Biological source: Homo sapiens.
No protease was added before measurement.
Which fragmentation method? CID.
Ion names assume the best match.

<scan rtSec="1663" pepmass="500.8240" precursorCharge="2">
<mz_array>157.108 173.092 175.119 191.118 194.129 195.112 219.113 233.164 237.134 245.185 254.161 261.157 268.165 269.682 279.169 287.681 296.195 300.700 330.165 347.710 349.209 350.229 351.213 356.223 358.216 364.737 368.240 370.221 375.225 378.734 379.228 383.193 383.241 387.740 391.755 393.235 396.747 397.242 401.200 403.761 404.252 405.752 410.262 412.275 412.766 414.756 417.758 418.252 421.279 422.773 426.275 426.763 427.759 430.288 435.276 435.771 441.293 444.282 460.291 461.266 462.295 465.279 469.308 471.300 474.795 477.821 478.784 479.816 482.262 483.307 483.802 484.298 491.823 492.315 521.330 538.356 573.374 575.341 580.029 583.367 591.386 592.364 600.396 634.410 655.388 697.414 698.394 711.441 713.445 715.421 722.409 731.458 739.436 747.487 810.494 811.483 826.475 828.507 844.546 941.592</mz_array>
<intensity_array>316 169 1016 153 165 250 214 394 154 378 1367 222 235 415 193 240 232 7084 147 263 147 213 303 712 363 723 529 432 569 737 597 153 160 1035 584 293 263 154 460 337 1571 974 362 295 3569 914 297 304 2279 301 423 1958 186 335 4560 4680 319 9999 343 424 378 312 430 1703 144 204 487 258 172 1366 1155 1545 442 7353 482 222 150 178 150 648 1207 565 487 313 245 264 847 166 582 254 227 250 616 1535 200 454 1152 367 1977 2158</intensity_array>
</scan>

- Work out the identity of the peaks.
  prec-NH3 2+ 492.315
b7 2+ 435.276
y7 844.546
b7-NH3 2+ 426.763
y6 747.487
b2 254.161
y5 591.386
b6 2+ 378.734
b6-NH3 739.436
int(PRKAFL) 713.445
b5-NH3 592.364
b4-NH3 521.330
prec-H2O 2+ 491.823
b6-NH3 2+ 370.221
b7-H2O 2+ 426.275
b4 2+ 269.682
y2 245.185
b3 410.262
int(KAFL) 460.291
y7 2+ 422.773
b3-NH3 393.235
y5-NH3 2+ 287.681
y5 2+ 296.195
b4 538.356
b2-NH3 237.134

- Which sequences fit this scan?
  RPRKAFLL
Reliability: 99%
Close rivals: none in contention

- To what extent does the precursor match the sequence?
  Calculation gives m/z 500.8244, hence an error of -0.7 ppm.

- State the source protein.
  Protein disulfide-isomerase A4 (PDIA4, P13667), residues 2 to 9.

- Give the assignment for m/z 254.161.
  mz=254.161; ion=b2; description=the first 2 residues (RP), charge 1+